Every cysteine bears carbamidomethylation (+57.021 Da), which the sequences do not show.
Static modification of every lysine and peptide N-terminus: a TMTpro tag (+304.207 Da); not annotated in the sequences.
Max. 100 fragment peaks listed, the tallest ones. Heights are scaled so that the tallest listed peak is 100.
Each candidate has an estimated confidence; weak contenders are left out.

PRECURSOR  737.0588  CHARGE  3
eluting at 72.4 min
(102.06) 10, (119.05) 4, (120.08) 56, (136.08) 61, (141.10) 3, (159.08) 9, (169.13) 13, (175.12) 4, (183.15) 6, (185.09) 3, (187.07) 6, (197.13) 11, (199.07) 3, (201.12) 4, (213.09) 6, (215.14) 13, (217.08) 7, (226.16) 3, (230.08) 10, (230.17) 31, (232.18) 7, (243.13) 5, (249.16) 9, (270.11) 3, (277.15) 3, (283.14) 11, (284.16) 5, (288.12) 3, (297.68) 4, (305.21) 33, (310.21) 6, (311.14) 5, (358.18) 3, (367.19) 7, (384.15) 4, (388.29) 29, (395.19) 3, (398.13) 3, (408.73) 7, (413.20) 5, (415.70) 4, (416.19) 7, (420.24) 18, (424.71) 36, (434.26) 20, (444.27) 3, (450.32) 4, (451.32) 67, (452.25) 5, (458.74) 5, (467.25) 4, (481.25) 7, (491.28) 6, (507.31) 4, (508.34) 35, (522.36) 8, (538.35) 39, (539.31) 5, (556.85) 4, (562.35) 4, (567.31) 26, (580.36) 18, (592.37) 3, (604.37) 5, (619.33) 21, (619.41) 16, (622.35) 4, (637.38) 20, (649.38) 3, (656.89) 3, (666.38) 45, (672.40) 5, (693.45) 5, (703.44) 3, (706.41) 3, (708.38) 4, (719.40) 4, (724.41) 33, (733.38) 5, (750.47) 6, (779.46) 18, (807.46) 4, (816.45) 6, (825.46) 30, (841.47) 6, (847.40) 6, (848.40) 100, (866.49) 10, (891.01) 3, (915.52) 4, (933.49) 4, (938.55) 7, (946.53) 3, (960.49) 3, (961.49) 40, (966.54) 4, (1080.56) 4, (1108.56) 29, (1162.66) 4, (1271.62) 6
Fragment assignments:
y1 451.32
y1²⁺ 226.16
y2 538.35
y4 724.41
y5 825.46
y6 938.55
b1 434.26
b2 491.28
b3 619.33
b4 733.38
b5 848.40
b6 961.49
b7 1108.56
b8 1271.62
y3-H2O 649.38
y4-H2O 706.41
y5-H2O 807.46
a6 933.49
a7 1080.56
TG internal 159.08
GE internal 187.07
IT-H2O internal 197.13
ES-H2O internal 199.07
IT internal 215.14
ES internal 217.08
ND internal 230.08
YI-CO internal 249.16
TGE-H2O internal 270.11
YI internal 277.15
FY-CO internal 283.14
TGE internal 288.12
FY internal 311.14
E immonium 102.06
F immonium 120.08
Y immonium 136.08
tag ion 305.21
Peptide candidates:
1. EGQNDIFYITGESK (prob. 99%)
Elemental formula: C86[13C]14H155N19[15N]4O32 | Error: -0.6 ppm | Cleavages seen: 12 of 13 | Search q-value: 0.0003 | Order not fixed by the main ion series: G11-E12

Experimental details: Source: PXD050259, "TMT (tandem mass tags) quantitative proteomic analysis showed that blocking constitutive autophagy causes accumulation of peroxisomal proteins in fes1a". Taxon: Arabidopsis thaliana. Recorded for this sample: material: seedlings; medium: MS solid medium. Proteolysis: trypsin. Precursors were fragmented using HCD; instrument: Q Exactive HF.